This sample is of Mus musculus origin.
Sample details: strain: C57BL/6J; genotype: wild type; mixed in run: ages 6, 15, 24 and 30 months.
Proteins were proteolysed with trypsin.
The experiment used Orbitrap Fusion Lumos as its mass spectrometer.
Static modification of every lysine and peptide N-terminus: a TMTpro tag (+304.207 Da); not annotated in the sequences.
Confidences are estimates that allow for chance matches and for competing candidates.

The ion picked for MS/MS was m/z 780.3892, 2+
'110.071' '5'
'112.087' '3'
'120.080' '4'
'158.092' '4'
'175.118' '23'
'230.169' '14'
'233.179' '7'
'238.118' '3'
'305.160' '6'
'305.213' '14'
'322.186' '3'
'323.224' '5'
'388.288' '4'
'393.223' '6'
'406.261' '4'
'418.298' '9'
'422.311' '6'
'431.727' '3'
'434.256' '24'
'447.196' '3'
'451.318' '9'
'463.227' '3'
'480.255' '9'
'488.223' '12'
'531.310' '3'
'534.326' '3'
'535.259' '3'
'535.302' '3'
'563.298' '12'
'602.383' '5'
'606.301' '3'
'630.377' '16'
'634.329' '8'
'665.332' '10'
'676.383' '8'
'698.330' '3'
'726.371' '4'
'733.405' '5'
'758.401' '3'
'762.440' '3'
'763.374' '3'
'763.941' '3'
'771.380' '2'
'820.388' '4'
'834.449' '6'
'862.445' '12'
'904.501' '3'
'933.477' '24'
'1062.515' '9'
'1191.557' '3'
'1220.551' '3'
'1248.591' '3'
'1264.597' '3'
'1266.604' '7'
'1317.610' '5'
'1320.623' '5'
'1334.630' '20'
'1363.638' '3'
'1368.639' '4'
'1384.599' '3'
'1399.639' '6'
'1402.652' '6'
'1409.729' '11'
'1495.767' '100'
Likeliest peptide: EELGEAM[Oxidation]SAFR
ID confidence: very strong, 99%
PTMs: oxidation on M7
Formula: C60[13C]7H107N15[15N]2O23S
Calculated monoisotopic mass: 1558.7622 Da
Error: +1.1 ppm
Bond coverage: 10 of 10
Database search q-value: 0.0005
From protein: U8 snoRNA-decapping enzyme (Nudt16, Q6P3D0)
Location: 79-89
Organism: Mus musculus
Neutral mass: 1558.764 Da
Ion assignments:
ion	m/z
b6	933.48
b1	434.26
y1	175.12
whole tag	305.21
b5	862.45
b2	563.30
y4	480.26
b7-H2O	1062.52
y6-CH4SO	634.33
b3	676.38
a5	834.45
y3	393.22
y2-NH3	305.16
b4	733.41
y1-NH3	158.09
imm F	120.08
a1	406.26
y8-CH4SO	820.39
y6	698.33
y2	322.19
a2	535.30
y7-CH4SO	763.37
imm R-NH3	112.09
y4-NH3	463.23
prec-H2O(2+)	771.38